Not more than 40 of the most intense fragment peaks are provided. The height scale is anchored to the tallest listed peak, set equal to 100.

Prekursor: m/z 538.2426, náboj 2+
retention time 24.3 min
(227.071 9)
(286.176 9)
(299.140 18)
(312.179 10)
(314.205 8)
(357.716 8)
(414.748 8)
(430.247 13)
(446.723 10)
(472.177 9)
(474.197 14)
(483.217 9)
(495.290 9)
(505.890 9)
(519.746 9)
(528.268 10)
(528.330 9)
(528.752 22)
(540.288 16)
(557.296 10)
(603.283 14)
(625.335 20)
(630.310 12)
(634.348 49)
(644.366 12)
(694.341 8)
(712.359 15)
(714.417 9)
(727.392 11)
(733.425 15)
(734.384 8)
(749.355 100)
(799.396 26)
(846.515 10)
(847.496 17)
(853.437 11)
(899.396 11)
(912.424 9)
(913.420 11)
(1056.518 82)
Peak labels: 749.355 y7; 912.424 y8; 474.197 b3; 630.310 b4; 899.396 b7; 299.140 a2
Possible peptides: {"YYFRPGDTG": "98%"}
Matched intensity: 24%
Bond coverage: 5 of 8
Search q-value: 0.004
Species: Caulobacter vibrioides
Neutral mass: 1074.471 Da
Cleavage: one end was not made by the enzyme
Order not fixed by the main ion series: P5-D7, T8-G9

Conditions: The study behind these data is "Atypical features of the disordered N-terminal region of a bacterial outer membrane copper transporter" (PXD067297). Sample species: Caulobacter vibrioides NA1000. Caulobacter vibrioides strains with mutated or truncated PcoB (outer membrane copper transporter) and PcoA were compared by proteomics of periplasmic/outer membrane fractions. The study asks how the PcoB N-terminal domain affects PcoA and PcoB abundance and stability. The protease here was trypsin. Spectra from timsTOF Pro.